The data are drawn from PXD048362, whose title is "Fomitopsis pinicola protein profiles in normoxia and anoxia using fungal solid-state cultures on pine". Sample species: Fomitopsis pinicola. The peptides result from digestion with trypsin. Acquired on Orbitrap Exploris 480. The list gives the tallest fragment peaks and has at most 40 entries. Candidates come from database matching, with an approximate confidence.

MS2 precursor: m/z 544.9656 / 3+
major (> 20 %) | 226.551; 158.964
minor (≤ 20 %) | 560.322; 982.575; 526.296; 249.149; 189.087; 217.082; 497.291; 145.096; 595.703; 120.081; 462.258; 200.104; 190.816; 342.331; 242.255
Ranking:
  TDTPVHALSTLGHRK [0.90]
Modifications: none; Formula: C70H117N23O22; Calculated mass: 1631.8744 Da; Bonds covered: 4 of 14; Order not shown by the fragments: T1-D2, T3-V5, A7-L11, G12-K15
Assignments:
y10++ 560.322
y9 982.575
y4++ 249.149
a2 189.087
b2 217.082
y4 497.291